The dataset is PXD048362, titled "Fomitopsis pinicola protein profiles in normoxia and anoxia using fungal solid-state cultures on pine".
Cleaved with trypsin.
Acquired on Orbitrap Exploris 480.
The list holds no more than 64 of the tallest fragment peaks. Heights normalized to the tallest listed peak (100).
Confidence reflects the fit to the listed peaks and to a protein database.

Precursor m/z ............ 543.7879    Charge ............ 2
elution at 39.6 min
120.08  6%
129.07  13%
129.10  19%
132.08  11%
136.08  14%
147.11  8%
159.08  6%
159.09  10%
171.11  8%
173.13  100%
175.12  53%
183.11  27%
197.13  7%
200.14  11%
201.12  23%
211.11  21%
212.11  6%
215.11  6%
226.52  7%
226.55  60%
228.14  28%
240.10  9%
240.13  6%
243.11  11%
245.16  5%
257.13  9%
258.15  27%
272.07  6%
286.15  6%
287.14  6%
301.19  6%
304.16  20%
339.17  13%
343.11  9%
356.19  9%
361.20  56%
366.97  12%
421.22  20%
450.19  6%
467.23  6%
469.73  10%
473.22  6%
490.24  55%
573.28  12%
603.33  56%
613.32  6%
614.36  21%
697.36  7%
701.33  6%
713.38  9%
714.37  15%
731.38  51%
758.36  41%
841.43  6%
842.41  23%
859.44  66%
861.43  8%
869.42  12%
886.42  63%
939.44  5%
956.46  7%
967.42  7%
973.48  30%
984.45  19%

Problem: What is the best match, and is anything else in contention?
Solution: LNQQLWER (high)

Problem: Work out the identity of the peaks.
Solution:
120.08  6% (unknown)
129.07  13% (unknown)
129.10  19% (unknown)
132.08  11% (unknown)
136.08  14% (unknown)
147.11  8% (unknown)
159.08  6% (unknown)
159.09  10% (imm W)
171.11  8% (unknown)
173.13  100% (unknown)
175.12  53% (y1)
183.11  27% (unknown)
197.13  7% (unknown)
200.14  11% (a2)
201.12  23% (unknown)
211.11  21% (b2-NH3)
212.11  6% (unknown)
215.11  6% (internal NQ-CO)
226.52  7% (unknown)
226.55  60% (unknown)
228.14  28% (b2)
240.10  9% (unknown)
240.13  6% (unknown)
243.11  11% (internal NQ)
245.16  5% (unknown)
257.13  9% (internal QQ)
258.15  27% (unknown)
272.07  6% (unknown)
286.15  6% (y2-H2O)
287.14  6% (y2-NH3)
301.19  6% (unknown)
304.16  20% (y2)
339.17  13% (b3-NH3)
343.11  9% (unknown)
356.19  9% (b3)
361.20  56% (unknown)
366.97  12% (unknown)
421.22  20% (y6-H2O(2+))
450.19  6% (unknown)
467.23  6% (unknown)
469.73  10% (unknown)
473.22  6% (unknown)
490.24  55% (y3)
573.28  12% (unknown)
603.33  56% (y4)
613.32  6% (unknown)
614.36  21% (unknown)
697.36  7% (unknown)
701.33  6% (unknown)
713.38  9% (y5-H2O)
714.37  15% (unknown)
731.38  51% (y5)
758.36  41% (unknown)
841.43  6% (y6-H2O)
842.41  23% (y6-NH3)
859.44  66% (y6)
861.43  8% (unknown)
869.42  12% (unknown)
886.42  63% (unknown)
939.44  5% (unknown)
956.46  7% (y7-NH3)
967.42  7% (unknown)
973.48  30% (y7)
984.45  19% (unknown)
Looks chimeric with: SLGAGGAPDWR (2+), giving b2 201.12, b3 258.15, y2 361.20, y4 573.28, y6 701.33, y7 758.36, y9 886.42